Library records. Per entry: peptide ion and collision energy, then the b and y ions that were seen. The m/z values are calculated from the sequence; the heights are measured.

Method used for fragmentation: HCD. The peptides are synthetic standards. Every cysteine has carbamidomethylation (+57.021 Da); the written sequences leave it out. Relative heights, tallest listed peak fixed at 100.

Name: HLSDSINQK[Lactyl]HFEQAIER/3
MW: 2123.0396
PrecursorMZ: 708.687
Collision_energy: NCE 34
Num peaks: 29
175.119 48 y1
251.150 100 b2
304.162 11 y2
338.182 6 b3
417.246 7 y3
453.209 8 b4
488.283 13 y4
515.259 21 y8++
540.241 8 b5
548.275 5 b9++
615.317 9 y9++
616.341 22 y5
616.805 5 b10++
653.325 8 b6
736.368 18 y11++
745.384 41 y6
767.368 8 b7
792.910 2 y12++
836.426 15 y13++
854.408 3 b14++
892.452 78 y7
895.427 21 b8
937.456 50 y15++
993.998 18 y16++
1029.511 94 y8
1095.543 16 b9
1229.627 30 y9
1357.686 12 y10
1471.729 14 y11

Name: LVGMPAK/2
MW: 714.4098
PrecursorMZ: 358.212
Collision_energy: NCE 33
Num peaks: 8
147.113 30 y1
213.160 7 b2
218.150 24 y2
270.181 2 b3
315.203 100 y3
446.243 4 y4
503.265 17 y5
602.333 8 y6

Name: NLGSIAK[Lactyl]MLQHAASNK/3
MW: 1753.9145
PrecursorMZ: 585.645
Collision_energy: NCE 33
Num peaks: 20
147.113 41 y1
228.134 96 b2
261.156 25 y2
285.156 15 b3
348.188 35 y3
372.188 7 b4
419.225 29 y4
490.262 32 y5
500.256 9 y9++
600.314 36 y10++
627.321 55 y6
635.832 69 y11++
692.374 21 y12++
735.890 9 y13++
755.379 45 y7
764.401 71 y14++
868.464 60 y8
999.504 100 y9
1199.620 45 y10
1270.657 42 y11

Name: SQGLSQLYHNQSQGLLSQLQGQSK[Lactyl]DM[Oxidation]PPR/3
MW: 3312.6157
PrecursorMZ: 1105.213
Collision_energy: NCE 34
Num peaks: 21
175.119 71 y1
216.098 56 b2
272.172 15 y2
273.119 46 b3
369.224 92 y3
516.260 39 y4
631.287 17 y5
736.350 23 b13++
764.861 25 b14++
831.403 26 y6
918.435 35 y7
1046.494 26 y8
1103.515 87 y9
1106.061 100 b20++
1150.569 21 y20++
1231.574 67 y10
1256.602 39 b11
1344.658 42 y11
1471.692 22 b13
1559.748 26 y13
1641.798 17 b15

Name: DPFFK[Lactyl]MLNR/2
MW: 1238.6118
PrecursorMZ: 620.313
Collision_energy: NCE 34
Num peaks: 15
175.119 21 y1
213.087 32 b2
267.147 10 y4++
289.162 13 y2
360.155 28 b3
402.246 13 y3
440.739 3 y6++
507.224 5 b4
533.286 49 y4
562.800 10 y8++
707.340 4 b5
733.403 76 y5
838.380 2 b6
880.471 100 y6
1027.539 52 y7

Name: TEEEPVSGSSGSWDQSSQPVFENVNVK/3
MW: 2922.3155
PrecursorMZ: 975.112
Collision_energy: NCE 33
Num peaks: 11
147.113 18 y1
231.098 27 b2
360.140 15 b3
360.224 16 y3
459.293 8 y4
489.183 15 b4
573.336 18 y5
685.304 13 b6
702.378 12 y6
849.446 34 y7
1045.568 100 y9

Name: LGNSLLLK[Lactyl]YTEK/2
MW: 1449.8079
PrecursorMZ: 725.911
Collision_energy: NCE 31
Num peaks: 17
147.113 11 y1
171.113 100 b2
276.155 17 y2
285.156 21 b3
377.203 19 y3
483.779 4 y7++
485.272 6 b5
540.266 26 y4
740.383 22 y5
853.467 36 y6
966.551 39 y7
1074.619 1 b9
1079.635 12 y8
1166.667 10 y9
1280.710 2 y10
1304.710 1 b11
1337.731 2 y11

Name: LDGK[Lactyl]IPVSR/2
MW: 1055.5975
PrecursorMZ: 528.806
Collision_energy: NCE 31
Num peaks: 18
175.119 9 y1
229.118 16 b2
229.640 1 y4++
262.151 7 y2
286.140 7 b3
361.219 2 y3
386.240 1 y6++
398.234 1 b7++
414.751 1 y7++
458.272 100 y4
472.264 1 y8++
486.256 18 b4
571.356 36 y5
599.340 2 b5
696.393 1 b6
771.472 4 y6
828.494 26 y7
943.521 18 y8

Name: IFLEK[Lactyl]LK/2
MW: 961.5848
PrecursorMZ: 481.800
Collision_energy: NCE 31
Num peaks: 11
147.113 20 y1
260.197 7 y2
261.160 32 b2
295.181 1 y4++
374.244 3 b3
460.313 14 y3
503.286 1 b4
589.356 25 y4
702.440 100 y5
703.403 5 b5
849.508 50 y6

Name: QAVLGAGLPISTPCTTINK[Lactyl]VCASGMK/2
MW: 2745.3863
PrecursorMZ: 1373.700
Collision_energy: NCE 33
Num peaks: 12
147.113 12 y1
200.103 36 b2
299.171 100 b3
335.175 23 y3
412.255 29 b4
422.207 21 y4
469.277 12 b5
493.244 20 y5
540.314 16 b6
597.336 58 b7
710.420 25 b8
1939.929 17 y17

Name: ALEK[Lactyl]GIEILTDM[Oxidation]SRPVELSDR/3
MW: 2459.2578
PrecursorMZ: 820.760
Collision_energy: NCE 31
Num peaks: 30
175.119 43 y1
185.128 58 b2
290.146 3 y2
314.171 15 b3
377.178 3 y3
407.221 1 b7++
490.262 7 y4
514.287 15 b4
571.309 18 b5
603.301 26 y10++
660.814 7 y11++
684.393 3 b6
711.338 12 y12++
767.880 27 y13++
813.435 5 b7
815.426 21 y7
824.422 23 y14++
888.943 61 y15++
921.487 1 b16++
926.519 2 b8
945.485 34 y16++
971.527 4 y8
973.996 100 y17++
1039.603 1 b9
1042.551 12 b18++
1058.559 2 y9
1074.054 28 y18++
1138.576 21 y19++
1205.594 1 y10
1889.964 1 y16

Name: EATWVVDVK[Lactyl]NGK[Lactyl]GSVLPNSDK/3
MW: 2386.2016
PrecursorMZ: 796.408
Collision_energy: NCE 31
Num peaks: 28
147.113 19 y1
175.090 55 y3++
201.087 12 b2
262.140 2 y2
302.135 12 b3
349.172 7 y3
430.230 2 y8++
458.740 2 y9++
550.785 1 b9++
560.267 100 y5
587.282 12 b5
673.352 26 y6
686.351 6 b6
744.389 2 y13++
772.420 2 y7
801.378 7 b7
808.402 1 b14++
859.452 13 y8
900.446 2 b8
900.971 2 y16++
916.473 34 y9
1063.542 15 b19++
1100.562 3 b9
1116.589 2 y10
1173.611 8 y11
1271.627 3 b11
1287.654 9 y12
1471.743 1 b12